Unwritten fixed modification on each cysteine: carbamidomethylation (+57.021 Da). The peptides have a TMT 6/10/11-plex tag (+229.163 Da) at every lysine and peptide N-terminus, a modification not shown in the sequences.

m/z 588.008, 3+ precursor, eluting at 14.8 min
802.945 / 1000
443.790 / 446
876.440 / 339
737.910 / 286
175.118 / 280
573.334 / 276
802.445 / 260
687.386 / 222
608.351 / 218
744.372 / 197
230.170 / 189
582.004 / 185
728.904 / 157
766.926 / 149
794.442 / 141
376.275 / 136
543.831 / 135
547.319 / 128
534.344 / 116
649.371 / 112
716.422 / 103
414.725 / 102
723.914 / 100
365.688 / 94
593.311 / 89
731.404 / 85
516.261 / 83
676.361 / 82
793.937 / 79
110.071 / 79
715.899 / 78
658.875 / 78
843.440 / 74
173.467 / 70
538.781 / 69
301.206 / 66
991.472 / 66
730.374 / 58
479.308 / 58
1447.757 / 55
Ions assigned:
y1 175.118
y5 547.319
y6 676.361
y8 876.440
y9 991.472
y11(2+) 731.404
b1 301.206
b4(2+) 443.790
b5(2+) 479.308
b6(2+) 543.831
b7(2+) 608.351
b8(2+) 658.875
b9(2+) 687.386
b10(2+) 737.910
b10-18(2+) 728.904
prec-18(3+) 582.004
whole tag 230.170
Top hit: ALKDAEETGTIR
Est. probability: 0.99
Bonds covered: 10 of 11; Neutral mass: 1761.002 Da; Residues whose order the peaks leave open: L2-K3

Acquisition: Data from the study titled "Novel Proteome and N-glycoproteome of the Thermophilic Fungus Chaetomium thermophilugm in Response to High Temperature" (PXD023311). Derived from Thermochaetoides thermophila. Sample conditions: strain: CGMCC 3.17990; material: mycelium; medium: CCM medium; time: 3 days growth; temperature: 30, 50 and 55 °C mixed in one TMT set; fraction: 12. Digestion enzyme: trypsin. The instrument in this experiment was Q Exactive Plus; ions were fragmented by HCD.